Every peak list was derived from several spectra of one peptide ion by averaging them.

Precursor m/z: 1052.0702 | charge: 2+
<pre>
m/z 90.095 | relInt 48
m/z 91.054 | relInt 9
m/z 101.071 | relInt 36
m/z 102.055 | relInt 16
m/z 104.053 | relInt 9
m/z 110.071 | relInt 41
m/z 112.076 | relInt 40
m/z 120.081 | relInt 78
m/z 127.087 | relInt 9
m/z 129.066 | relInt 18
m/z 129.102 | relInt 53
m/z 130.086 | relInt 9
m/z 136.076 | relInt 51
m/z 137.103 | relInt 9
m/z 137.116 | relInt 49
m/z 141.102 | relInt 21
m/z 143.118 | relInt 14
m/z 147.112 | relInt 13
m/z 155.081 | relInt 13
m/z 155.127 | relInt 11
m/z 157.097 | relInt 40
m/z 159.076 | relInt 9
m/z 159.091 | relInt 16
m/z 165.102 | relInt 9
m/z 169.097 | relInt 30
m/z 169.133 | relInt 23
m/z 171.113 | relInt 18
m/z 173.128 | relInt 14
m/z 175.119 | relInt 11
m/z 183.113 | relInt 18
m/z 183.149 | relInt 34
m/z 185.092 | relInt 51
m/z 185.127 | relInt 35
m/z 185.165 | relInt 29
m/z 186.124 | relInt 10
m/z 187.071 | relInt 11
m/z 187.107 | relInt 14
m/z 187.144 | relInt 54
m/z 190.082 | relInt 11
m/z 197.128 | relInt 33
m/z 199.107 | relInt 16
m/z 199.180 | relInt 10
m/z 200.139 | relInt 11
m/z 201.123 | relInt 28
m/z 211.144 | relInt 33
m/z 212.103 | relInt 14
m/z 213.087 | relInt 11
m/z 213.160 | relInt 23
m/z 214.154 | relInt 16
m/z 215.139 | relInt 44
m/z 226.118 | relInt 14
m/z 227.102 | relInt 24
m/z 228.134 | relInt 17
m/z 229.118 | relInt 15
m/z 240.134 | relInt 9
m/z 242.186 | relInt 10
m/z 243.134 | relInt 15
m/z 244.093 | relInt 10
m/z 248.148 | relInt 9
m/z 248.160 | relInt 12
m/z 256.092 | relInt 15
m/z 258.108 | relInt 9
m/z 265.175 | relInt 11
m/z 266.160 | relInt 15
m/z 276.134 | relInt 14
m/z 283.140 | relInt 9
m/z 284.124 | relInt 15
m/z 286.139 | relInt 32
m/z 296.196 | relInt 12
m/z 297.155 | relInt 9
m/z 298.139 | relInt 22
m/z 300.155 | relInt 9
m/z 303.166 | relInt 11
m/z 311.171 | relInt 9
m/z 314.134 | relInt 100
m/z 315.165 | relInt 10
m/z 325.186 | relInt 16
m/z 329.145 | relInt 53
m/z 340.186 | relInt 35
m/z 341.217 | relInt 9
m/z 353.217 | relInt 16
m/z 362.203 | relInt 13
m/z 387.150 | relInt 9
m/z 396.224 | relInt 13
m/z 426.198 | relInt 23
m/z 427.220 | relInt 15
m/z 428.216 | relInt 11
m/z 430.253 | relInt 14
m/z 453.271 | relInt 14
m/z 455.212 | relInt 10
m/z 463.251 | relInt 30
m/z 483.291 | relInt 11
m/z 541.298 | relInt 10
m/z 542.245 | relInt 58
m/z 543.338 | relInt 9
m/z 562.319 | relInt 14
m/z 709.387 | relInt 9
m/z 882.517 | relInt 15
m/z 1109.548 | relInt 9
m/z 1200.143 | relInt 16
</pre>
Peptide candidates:
#1 VLGDK(+27.99)IQLVGDDLFVTNTK - 90%
Mods: formylation on K5
Matched intensity: 17%
Taxon: Escherichia coli
Stretches of unproven order: V1-L2, G3-K5, I6-V9, G10-L13
Assignments: 120.081 immonium F, 129.102 y1-H2O, 101.071 immonium Q, 463.251 y4, 185.165 a2, 213.160 b2, 562.319 y5, 362.203 y3, 147.112 y1, 248.160 y2, 541.298 b5, 242.186 a3, 130.086 y1-NH3, 709.387 y6, 1109.548 y10

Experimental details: Sample origin: Escherichia coli. The technique used to fragment the peptides was HCD.